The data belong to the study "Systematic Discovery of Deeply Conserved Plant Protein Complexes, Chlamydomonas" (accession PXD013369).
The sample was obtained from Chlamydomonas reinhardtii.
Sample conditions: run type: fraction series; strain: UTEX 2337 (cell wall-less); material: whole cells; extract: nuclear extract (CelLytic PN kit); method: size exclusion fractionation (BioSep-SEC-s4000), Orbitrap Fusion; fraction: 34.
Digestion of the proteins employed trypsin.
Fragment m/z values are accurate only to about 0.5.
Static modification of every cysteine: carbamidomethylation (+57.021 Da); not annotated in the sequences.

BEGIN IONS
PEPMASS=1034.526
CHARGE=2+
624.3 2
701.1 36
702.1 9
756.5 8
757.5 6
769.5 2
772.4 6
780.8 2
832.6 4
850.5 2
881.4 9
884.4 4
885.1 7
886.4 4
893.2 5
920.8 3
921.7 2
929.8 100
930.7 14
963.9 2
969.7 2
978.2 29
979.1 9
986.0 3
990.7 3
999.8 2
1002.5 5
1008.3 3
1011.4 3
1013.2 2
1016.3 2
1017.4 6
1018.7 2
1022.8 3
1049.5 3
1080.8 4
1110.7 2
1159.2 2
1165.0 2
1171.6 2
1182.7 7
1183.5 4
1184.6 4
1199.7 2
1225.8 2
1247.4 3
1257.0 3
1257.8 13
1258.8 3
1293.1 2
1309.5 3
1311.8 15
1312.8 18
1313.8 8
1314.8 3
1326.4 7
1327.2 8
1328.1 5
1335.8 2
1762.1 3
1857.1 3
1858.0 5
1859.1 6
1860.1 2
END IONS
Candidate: LPPPPAGQQPGSGPSGPGGAVSR
ID confidence: probable
Close rivals: none
Protein match: Uncharacterized protein (CHLRE_12g498150v5, A0A2K3D3E8) | Observed mass: 2067.037 Da | Order not shown by the fragments: P5-Q9, P10-G13, P14-R23
Assigned peaks:
| m/z | ion |
|---|---|
| 884.4 | y10 |
| 1182.7 | y14 |
| 832.6 | y19++ |
| 881.4 | y20++ |
| 1858.0 | y21 |
| 929.8 | y21++ |
| 978.2 | y22++ |
| 886.4 | b9 |
| 769.5 | y9-H2O |
| 1011.4 | y12-NH3 |
| 1110.7 | b12-NH3 |
| 1183.5 | y14 isotope |
| 1859.1 | y21 isotope |